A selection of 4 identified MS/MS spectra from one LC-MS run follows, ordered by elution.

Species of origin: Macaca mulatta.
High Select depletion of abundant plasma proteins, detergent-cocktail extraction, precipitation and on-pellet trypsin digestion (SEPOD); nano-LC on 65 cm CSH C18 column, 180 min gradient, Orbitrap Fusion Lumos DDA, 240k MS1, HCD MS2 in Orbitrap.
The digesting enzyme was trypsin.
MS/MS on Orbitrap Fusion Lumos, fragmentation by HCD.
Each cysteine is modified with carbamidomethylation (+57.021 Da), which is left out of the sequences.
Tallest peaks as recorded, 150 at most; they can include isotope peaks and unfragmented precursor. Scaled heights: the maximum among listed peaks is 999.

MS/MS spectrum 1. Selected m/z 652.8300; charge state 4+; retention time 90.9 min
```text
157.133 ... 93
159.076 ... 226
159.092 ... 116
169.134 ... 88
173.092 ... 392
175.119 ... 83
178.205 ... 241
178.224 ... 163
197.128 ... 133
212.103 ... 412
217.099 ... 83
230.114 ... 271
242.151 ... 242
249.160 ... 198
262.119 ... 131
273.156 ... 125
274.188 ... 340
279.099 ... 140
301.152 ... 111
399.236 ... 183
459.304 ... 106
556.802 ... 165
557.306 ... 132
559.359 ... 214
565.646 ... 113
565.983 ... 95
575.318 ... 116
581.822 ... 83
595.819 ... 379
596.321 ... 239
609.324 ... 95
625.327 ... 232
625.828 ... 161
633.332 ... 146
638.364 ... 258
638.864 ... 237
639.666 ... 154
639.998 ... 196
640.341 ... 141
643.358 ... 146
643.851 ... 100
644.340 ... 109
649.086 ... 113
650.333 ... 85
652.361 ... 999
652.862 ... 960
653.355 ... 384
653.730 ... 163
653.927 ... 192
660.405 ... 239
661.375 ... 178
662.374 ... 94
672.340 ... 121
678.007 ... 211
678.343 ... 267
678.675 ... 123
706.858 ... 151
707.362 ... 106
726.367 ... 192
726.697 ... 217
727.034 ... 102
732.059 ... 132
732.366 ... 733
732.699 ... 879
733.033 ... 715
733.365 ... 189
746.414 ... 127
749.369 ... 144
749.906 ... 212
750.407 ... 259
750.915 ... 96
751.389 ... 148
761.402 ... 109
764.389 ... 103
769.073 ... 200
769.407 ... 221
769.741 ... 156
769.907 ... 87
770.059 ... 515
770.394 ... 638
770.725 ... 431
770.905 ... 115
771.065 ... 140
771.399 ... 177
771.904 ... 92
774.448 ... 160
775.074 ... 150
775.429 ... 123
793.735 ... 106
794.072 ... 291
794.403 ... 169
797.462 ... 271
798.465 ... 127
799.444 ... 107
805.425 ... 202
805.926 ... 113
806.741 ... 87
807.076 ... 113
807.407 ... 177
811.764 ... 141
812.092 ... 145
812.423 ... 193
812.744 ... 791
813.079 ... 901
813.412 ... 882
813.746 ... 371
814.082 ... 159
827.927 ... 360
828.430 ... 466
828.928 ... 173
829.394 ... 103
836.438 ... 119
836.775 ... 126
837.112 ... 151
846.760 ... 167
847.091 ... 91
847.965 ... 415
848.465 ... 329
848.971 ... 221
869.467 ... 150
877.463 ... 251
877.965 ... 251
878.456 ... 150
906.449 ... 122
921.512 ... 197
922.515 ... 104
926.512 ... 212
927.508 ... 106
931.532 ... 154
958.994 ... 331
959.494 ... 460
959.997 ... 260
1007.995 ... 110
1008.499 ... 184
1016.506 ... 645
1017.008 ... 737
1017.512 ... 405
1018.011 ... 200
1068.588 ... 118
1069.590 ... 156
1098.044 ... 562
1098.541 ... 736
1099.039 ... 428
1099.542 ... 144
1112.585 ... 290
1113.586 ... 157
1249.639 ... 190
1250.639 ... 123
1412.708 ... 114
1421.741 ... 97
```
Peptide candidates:
#1 ATGALYDYVNKYHWEHTGLTLR, probability 99%
Theoretical neutral mass: 2607.2870 Da
Matched peaks: 159.076 -> TG internal, 159.092 -> imm(W), 173.092 -> b2, 175.119 -> y1, 212.103 -> b3-H2O, 230.114 -> b3, 242.151 -> GAL internal, 273.156 -> a4, 279.099 -> YD internal, 301.152 -> b4, 399.236 -> y7^2, 556.802 -> y9^2, 557.306 -> y9^2+i, 559.359 -> y5, 625.327 -> y10^2, 625.828 -> y10^2+i, 639.666 -> y15^3, 639.998 -> y15^3+i, 660.405 -> y6, 678.007 -> y16^3, 678.343 -> y16^3+i, 678.675 -> y16^3+2i, 706.858 -> y11^2, 707.362 -> y11^2+i, 732.366 -> y17^3, 732.699 -> y17^3+i, 733.033 -> y17^3+2i, 733.365 -> y17^3+3i, 770.059 -> y18^3, 770.394 -> y18^3+i, 770.725 -> y18^3+2i, 771.065 -> y18^3+3i, 793.735 -> y19^3, 794.072 -> y19^3+i, 794.403 -> y19^3+2i, 797.462 -> y7, 798.465 -> y7+i, 812.744 -> y20^3, 813.079 -> y20^3+i, 813.412 -> y20^3+2i, 813.746 -> y20^3+3i, 827.927 -> y13^2, 828.430 -> y13^2+i, 828.928 -> y13^2+2i, 877.463 -> y14^2, 877.965 -> y14^2+i, 926.512 -> y8, 927.508 -> y8+i, 958.994 -> y15^2, 959.494 -> y15^2+i, 959.997 -> y15^2+2i, 1007.995 -> y16-NH3^2, 1008.499 -> y16-NH3^2+i, 1016.506 -> y16^2, 1017.008 -> y16^2+i, 1017.512 -> y16^2+2i, 1018.011 -> y16^2+3i, 1098.044 -> y17^2, 1098.541 -> y17^2+i, 1099.039 -> y17^2+2i, 1099.542 -> y17^2+3i, 1112.585 -> y9, 1113.586 -> y9+i, 1249.639 -> y10, 1250.639 -> y10+i, 1412.708 -> y11

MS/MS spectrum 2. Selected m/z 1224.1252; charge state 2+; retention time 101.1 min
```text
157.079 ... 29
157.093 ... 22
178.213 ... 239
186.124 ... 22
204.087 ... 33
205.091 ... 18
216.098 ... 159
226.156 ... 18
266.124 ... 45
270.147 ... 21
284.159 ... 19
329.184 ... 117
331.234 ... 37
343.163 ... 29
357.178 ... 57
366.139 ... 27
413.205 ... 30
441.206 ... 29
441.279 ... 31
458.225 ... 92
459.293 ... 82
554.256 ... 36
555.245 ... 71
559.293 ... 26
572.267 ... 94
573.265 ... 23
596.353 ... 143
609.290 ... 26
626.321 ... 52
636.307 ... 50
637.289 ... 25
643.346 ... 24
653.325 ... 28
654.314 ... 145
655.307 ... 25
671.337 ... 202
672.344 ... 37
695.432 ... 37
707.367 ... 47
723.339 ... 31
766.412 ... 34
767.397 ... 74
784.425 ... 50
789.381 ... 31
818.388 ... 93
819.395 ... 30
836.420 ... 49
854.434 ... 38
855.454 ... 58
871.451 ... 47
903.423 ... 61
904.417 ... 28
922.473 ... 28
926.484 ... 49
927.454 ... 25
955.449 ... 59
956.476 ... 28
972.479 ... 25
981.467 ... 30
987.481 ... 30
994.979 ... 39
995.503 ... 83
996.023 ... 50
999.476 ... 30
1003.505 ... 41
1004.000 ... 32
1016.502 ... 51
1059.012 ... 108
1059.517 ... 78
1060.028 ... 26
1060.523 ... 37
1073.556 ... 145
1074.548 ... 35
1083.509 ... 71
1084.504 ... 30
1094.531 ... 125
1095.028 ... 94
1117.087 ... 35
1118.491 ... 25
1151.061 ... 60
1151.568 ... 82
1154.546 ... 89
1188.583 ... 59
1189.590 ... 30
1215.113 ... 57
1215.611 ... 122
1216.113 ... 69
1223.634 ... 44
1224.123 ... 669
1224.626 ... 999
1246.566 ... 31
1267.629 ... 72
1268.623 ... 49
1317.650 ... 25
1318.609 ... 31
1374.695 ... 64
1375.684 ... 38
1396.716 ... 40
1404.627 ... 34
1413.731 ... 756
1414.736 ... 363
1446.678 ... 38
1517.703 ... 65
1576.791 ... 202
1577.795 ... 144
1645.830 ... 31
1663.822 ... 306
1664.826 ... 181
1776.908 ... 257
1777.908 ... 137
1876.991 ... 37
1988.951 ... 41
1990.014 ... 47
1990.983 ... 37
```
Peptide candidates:
#1 TNLENVLSYPKDFACVHQALK, probability 99%
Theoretical neutral mass: 2446.2315 Da
Matched peaks: 216.098 -> b2, 226.156 -> PK internal, 266.124 -> HQ internal, 329.184 -> b3, 331.234 -> y3, 343.163 -> ENV internal, 357.178 -> NLE internal, 441.279 -> y4-H2O, 458.225 -> b4, 459.293 -> y4, 554.256 -> b5-H2O, 555.245 -> b5-NH3, 572.267 -> b5, 596.353 -> y5, 643.346 -> a6, 653.325 -> b6-H2O, 654.314 -> b6-NH3, 671.337 -> b6, 672.344 -> b6+i, 707.367 -> y12^2, 766.412 -> b7-H2O, 767.397 -> b7-NH3, 784.425 -> b7, 854.434 -> b8-NH3, 855.454 -> y7, 871.451 -> b8, 926.484 -> y8, 994.979 -> b17^2, 995.503 -> y17^2, 1016.502 -> b9-H2O, 1059.012 -> b18^2, 1059.517 -> b18^2+i, 1060.028 -> b18^2+2i, 1060.523 -> b18^2+3i, 1073.556 -> y9, 1094.531 -> b19^2, 1095.028 -> b19^2+i, 1151.061 -> b20^2, 1151.568 -> b20^2+i, 1188.583 -> y10, 1189.590 -> y10+i, 1215.113 -> precursor-H2O^2, 1215.611 -> precursor-NH3^2, 1216.113 -> precursor-NH3^2+i, 1224.123 -> precursor^2, 1224.626 -> precursor^2+i, 1374.695 -> b12, 1396.716 -> y12-NH3, 1413.731 -> y12, 1414.736 -> y12+i, 1576.791 -> y13, 1577.795 -> y13+i, 1645.830 -> y14-H2O, 1663.822 -> y14, 1664.826 -> y14+i, 1776.908 -> y15, 1777.908 -> y15+i, 1988.951 -> b17, 1990.014 -> y17

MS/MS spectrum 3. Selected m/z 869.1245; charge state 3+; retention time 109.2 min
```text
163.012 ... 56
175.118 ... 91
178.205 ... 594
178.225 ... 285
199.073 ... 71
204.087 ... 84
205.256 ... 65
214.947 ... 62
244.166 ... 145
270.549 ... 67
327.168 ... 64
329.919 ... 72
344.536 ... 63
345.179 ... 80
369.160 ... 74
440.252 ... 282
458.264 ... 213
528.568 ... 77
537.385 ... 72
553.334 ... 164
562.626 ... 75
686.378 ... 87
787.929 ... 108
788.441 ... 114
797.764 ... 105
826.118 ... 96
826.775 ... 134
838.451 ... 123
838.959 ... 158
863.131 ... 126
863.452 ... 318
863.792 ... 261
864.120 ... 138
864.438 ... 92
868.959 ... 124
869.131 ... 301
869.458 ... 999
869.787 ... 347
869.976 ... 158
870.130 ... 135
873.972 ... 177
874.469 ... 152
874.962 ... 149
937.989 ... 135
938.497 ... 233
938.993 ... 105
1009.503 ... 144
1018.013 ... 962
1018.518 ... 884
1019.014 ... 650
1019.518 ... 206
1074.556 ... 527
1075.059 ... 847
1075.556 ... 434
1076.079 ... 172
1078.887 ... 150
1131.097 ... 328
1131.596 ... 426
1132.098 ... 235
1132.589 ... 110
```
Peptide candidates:
#1 ESKLICQATGFSPRQIEVSWLR, probability 90%
Theoretical neutral mass: 2604.3482 Da
Matched peaks: 175.118 -> y1, 199.073 -> b2-H2O, 327.168 -> b3-H2O, 345.179 -> b3, 440.252 -> b4-H2O, 458.264 -> b4, 553.334 -> b5-H2O, 787.929 -> y13^2, 838.451 -> y14^2, 838.959 -> y14^2+i, 863.131 -> precursor-H2O^3, 863.452 -> precursor-NH3^3, 863.792 -> precursor-NH3^3+i, 864.120 -> precursor-NH3^3+2i, 869.131 -> precursor^3, 873.972 -> y15^2, 874.469 -> y15^2+i, 937.989 -> y16^2, 938.497 -> y16^2+i, 938.993 -> y16^2+2i, 1009.503 -> y17-NH3^2, 1018.013 -> y17^2, 1018.518 -> y17^2+i, 1019.014 -> y17^2+2i, 1019.518 -> y17^2+3i, 1074.556 -> y18^2, 1075.059 -> y18^2+i, 1075.556 -> y18^2+2i, 1131.097 -> y19^2, 1131.596 -> y19^2+i, 1132.098 -> y19^2+2i

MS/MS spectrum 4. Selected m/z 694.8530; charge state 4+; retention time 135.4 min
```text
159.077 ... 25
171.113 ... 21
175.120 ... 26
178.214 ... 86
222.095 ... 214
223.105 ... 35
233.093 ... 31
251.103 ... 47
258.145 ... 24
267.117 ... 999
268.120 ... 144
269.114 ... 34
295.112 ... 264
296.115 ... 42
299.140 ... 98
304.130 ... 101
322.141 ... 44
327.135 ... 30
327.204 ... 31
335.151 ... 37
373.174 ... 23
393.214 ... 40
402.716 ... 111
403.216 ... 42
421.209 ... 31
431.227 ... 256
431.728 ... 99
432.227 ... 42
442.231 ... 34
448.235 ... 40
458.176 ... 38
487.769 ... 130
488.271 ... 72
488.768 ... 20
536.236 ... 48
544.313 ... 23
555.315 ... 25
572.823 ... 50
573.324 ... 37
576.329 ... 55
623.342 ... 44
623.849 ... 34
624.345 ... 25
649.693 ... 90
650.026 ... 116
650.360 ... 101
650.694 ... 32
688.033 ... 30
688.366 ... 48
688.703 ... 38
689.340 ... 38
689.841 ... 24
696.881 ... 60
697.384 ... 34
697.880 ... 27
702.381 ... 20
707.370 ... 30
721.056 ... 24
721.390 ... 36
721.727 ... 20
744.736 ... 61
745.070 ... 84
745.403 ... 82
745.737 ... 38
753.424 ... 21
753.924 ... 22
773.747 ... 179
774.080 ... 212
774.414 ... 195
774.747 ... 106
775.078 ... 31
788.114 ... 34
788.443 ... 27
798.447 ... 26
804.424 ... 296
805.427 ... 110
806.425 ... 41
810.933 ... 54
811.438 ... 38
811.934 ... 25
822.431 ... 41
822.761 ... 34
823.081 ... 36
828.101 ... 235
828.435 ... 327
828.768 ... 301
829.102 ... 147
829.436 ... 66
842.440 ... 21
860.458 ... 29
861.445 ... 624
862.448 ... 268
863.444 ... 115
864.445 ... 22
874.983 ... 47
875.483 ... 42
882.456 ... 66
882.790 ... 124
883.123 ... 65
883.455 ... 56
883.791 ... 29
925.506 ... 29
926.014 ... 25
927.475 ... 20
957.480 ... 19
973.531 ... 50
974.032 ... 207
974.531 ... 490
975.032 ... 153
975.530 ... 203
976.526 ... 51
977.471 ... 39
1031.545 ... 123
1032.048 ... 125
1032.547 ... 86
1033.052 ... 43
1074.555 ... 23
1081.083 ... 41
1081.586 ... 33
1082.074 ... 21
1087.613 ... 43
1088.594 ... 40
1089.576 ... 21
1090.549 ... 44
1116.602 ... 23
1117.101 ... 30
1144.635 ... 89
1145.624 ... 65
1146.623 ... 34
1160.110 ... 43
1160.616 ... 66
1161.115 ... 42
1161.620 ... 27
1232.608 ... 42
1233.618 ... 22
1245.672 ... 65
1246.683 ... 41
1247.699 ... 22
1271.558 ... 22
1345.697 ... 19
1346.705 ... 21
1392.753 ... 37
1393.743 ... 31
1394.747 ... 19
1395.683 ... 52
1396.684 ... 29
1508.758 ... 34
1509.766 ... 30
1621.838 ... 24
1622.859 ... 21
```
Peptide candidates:
#1 MYYSAVDPTKDIFTGLIGPMKICR, probability 99%
Theoretical neutral mass: 2775.3798 Da
Matched peaks: 159.077 -> SA internal, 171.113 -> AV internal, 175.120 -> y1, 233.093 -> YS-H2O internal, 251.103 -> YS internal, 258.145 -> SAV internal, 267.117 -> a2, 268.120 -> a2+i, 295.112 -> b2, 296.115 -> b2+i, 299.140 -> YY-CO internal, 304.130 -> YSA-H2O internal, 322.141 -> YSA internal, 327.135 -> YY internal, 327.204 -> PTK internal, 335.151 -> y2, 373.174 -> SAVD internal, 402.716 -> y6^2, 403.216 -> y6^2+i, 421.209 -> YSAV internal, 431.227 -> y7^2, 431.728 -> y7^2+i, 432.227 -> y7^2+2i, 442.231 -> DPTK internal, 448.235 -> y3, 458.176 -> b3, 487.769 -> y8^2, 488.271 -> y8^2+i, 544.313 -> y9^2, 555.315 -> PTKDI internal, 572.823 -> y10^2, 573.324 -> y10^2+i, 576.329 -> y4, 623.342 -> y11^2, 623.849 -> y11^2+i, 624.345 -> y11^2+2i, 649.693 -> y17^3, 650.026 -> y17^3+i, 650.360 -> y17^3+2i, 650.694 -> y17^3+3i, 688.033 -> y18^3, 688.366 -> y12-NH3^2, 696.881 -> y12^2, 697.384 -> y12^2+i, 697.880 -> y12^2+2i, 702.381 -> PTKDIF internal, 707.370 -> y5, 721.056 -> y19^3, 721.390 -> y19^3+i, 721.727 -> y19^3+2i, 744.736 -> y20^3, 745.070 -> y20^3+i, 745.403 -> y20^3+2i, 745.737 -> y20^3+3i, 753.424 -> y13^2, 753.924 -> y13^2+i, 773.747 -> y21^3, 774.080 -> y21^3+i, 774.414 -> y21^3+2i, 774.747 -> y21^3+3i, 804.424 -> y6, 805.427 -> y6+i, 806.425 -> y6+2i, 810.933 -> y14^2, 811.438 -> y14^2+i, 811.934 -> y14^2+2i, 828.101 -> y22^3, 828.435 -> y22^3+i, 828.768 -> y22^3+2i, 829.102 -> y22^3+3i, 861.445 -> y7, 862.448 -> y7+i, 863.444 -> y7+2i, 864.445 -> y7+3i, 874.983 -> y15^2, 875.483 -> y15^2+i, 882.456 -> y23^3, 882.790 -> y23^3+i, 883.123 -> y23^3+2i, 883.455 -> y23^3+3i, 925.506 -> y16^2, 926.014 -> y16^2+i, 974.032 -> y17^2, 974.531 -> y8, 975.530 -> y8+i, 976.526 -> y8+2i, 1031.545 -> y18^2, 1032.048 -> y18^2+i, 1032.547 -> y18^2+2i, 1033.052 -> y18^2+3i, 1081.083 -> y19^2, 1081.586 -> y19^2+i, 1087.613 -> y9, 1116.602 -> y20^2, 1117.101 -> y20^2+i, 1144.635 -> y10, 1160.110 -> y21^2, 1160.616 -> y21^2+i, 1161.115 -> y21^2+2i, 1161.620 -> y21^2+3i, 1271.558 -> b11, 1392.753 -> y12